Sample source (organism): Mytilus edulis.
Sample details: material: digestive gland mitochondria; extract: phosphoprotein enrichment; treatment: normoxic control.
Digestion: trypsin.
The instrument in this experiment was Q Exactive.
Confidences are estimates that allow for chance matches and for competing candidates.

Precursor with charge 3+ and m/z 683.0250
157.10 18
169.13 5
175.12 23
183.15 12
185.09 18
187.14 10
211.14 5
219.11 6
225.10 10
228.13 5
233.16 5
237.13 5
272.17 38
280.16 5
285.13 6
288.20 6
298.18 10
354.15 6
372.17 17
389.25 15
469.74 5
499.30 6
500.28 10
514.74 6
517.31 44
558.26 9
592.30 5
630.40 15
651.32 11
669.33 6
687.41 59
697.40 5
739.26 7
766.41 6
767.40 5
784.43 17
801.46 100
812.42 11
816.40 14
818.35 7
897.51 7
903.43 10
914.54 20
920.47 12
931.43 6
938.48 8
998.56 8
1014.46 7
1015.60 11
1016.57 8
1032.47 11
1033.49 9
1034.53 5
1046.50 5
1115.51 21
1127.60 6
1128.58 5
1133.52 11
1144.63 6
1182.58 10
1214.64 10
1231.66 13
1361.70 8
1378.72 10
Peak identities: 175.12: y1 +R | 288.20: y2 +I | 389.25: y3 +T | 517.31: y4 +Q | 630.40: y5 +L | 687.41: y6 +G | 801.46: y7 +N | 914.54: y8 +L | 1144.63: y10 +ET | 1231.66: y11 +S | 1378.72: y12 +F | 185.09: b2 +SP | 298.18: b3 +I | 669.33: b6 +FSH | 816.40: b7 +F | 903.43: b8 +S | 1032.47: b9 +E | 1133.52: b10 +T | 499.30: y4-H2O | 500.28: y4-NH3 | 784.43: y7-NH3 | 897.51: y8-NH3 | 998.56: y9-NH3 | 1127.60: y10-NH3 | 1214.64: y11-NH3 | 1361.70: y12-NH3 | 280.16: b3-H2O | 651.32: b6-H2O | 1014.46: b9-H2O | 1115.51: b10-H2O | 558.26: b10-H2O(2+) | 157.10: a2 | 183.15: int(PI-CO) | 211.14: int(PI) | 225.10: int(SH) | 228.13: int(LN) | 285.13: int(HF) | 354.15: int(FSH-H2O) | 372.17: int(FSH)
Peptide: SPIFSHFSETLNGLQTIR, probability 0.99
Precursor mass error: -0.1 ppm | Explained intensity: 74% | Bonds covered: 14 of 17 | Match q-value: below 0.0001 | Source protein: ABCC9 (MEDL_63828, A0A8S3VBW3) | Organism: Mytilus edulis